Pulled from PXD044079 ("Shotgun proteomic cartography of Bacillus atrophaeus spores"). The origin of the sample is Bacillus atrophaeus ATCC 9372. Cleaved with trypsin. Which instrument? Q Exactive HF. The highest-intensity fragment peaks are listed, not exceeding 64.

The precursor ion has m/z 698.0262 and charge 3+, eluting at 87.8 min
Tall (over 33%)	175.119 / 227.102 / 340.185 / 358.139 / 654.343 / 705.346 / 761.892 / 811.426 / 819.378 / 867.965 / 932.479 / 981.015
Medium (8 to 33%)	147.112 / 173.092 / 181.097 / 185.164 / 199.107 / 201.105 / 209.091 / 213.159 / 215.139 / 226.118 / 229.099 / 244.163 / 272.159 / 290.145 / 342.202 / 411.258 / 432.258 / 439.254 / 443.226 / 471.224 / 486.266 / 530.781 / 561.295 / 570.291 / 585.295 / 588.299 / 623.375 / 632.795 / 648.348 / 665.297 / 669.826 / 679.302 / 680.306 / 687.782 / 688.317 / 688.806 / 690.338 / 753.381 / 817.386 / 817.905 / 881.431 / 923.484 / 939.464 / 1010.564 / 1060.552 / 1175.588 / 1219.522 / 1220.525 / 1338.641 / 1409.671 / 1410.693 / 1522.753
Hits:
- MPELVIAYDKLEEEKER (0.99)
Mods: none
Chemical formula: C92H150N22O31S
Monoisotopic mass: 2091.0558 Da
Precursor mass error: +0.5 ppm
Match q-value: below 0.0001
Protein: Septation ring formation regulator EzrA (ezrA, A0ABN3ZBP9)
Protein positions: 311-327
Taxon: Bacillus atrophaeus
Order not shown by the fragments: K15-E16
Explained peaks: y1 at 175.119 | y3 at 432.258 | y4 at 561.295 | y5 at 690.338 | y6 at 819.378 | y7 at 932.479 | y8 at 1060.552 | y8^2 at 530.781 | y9 at 1175.588 | y9^2 at 588.299 | y10 at 1338.641 | y10^2 at 669.826 | y11 at 1409.671 | y11^2 at 705.346 | y12 at 1522.753 | y12^2 at 761.892 | y13^2 at 811.426 | y14^2 at 867.965 | y16^2 at 981.015 | y16^3 at 654.343 | b2 at 229.099 | b3 at 358.139 | b4 at 471.224 | b5 at 570.291 | y12-NH3^2 at 753.381 | y15-H2O^2 at 923.484 | a2 at 201.105 | internal LV-CO at 185.164 | internal PE-CO at 199.107 | internal PE-H2O at 209.091 | internal LV at 213.159 | internal PE at 227.102 | internal PEL at 340.185 | internal ELV at 342.202 | internal PELV at 439.254 | internal PELVIA at 623.375